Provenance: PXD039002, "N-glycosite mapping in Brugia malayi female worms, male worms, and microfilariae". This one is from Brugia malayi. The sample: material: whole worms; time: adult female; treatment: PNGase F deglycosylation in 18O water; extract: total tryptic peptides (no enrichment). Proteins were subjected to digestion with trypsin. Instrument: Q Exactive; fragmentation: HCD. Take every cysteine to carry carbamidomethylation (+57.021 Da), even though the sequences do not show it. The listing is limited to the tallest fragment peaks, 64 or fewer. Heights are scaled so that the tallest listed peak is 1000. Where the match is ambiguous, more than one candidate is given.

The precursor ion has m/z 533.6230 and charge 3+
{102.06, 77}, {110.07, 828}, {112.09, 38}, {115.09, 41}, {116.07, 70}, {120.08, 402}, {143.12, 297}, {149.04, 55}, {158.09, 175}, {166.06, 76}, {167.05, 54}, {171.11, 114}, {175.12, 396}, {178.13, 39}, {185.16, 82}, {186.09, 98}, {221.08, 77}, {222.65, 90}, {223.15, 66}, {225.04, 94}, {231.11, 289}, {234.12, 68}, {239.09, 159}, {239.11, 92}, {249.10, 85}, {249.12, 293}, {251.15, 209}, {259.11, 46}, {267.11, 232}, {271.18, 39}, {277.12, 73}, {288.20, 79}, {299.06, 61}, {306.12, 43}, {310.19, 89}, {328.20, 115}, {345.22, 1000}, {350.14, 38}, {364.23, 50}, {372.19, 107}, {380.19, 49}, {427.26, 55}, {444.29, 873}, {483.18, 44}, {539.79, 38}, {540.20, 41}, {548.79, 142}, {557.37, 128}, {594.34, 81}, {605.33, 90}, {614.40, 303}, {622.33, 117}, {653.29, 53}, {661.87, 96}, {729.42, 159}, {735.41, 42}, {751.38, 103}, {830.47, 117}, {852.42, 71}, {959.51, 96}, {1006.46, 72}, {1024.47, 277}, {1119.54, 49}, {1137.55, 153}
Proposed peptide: EFLLHETN[+0.9840]GLVGIR (99%)
Formula: C72H115N19O22 | Monoisotopic mass: 1597.8464 Da | Intensity explained: 82% | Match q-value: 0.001
What each peak is:
ion	m/z
y1 +R	175.12
y2 +I	288.20
y3 +G	345.22
y4 +V	444.29
y4^2+	222.65
y5 +L	557.37
y6 +G	614.40
y7 +N[+0.9840]	729.42
y8 +T	830.47
y9 +E	959.51
y10^2+ +H	548.79
y11^2+ +L	605.33
y12^2+ +L	661.87
y13^2+ +F	735.41
b2 +EF	277.12
y1-17	158.09
y2-17	271.18
y3-17	328.20
y4-17	427.26
y10-18^2+	539.79
b2-18	259.11
b3-18	372.19
b5-18	622.33
b6-18	751.38
b7-18	852.42
b9-18	1024.47
b10-18	1137.55
a1	102.06
a2	249.12
int GL-28	143.12
int GL	171.11
int LH-28	223.15
int HE-28	239.11
int HE-18	249.10
int LH	251.15
int HE	267.11
int LLH	364.23
int LHE	380.19
int HETN[+0.9840]	483.18
immonium H	110.07
immonium R-17	112.09
immonium F	120.08